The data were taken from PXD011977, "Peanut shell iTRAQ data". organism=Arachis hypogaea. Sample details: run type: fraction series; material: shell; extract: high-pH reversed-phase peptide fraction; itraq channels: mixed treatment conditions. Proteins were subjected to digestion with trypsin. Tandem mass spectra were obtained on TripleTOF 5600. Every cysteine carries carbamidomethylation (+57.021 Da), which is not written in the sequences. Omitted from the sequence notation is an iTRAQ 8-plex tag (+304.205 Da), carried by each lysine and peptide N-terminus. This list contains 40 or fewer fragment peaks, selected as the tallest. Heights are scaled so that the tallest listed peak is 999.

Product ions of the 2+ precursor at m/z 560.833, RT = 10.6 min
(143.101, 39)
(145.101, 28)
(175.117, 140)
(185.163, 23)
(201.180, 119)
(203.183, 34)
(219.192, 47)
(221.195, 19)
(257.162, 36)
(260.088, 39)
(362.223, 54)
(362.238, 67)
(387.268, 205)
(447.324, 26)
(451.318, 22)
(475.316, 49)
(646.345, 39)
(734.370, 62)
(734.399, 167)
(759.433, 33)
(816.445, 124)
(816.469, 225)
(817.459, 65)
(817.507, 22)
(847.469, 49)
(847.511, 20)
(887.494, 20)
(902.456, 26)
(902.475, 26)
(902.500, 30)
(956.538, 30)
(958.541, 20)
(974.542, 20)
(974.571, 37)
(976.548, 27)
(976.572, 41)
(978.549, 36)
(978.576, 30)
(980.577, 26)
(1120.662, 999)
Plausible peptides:
1. GISGDLVR (near certain)
Elemental formula: C41[13C]7H85N14[15N]O15
Calculated monoisotopic mass: 1119.6555 Da
Bond coverage: 5 of 7
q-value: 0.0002
Measured neutral mass: 1119.651 Da
Residues whose order the peaks leave open: S3-D5
Labelled peaks:
- y_1, 175.117
- y_2-NH3, 257.162
- internal SGD, 260.088
- b_1, 362.238
- y_3, 387.268
- a_2, 447.324
- b_2, 475.316
- y_6, 646.345
- b_5, 734.399
- y_7, 759.433
- b_6, 847.469
- p, 1120.662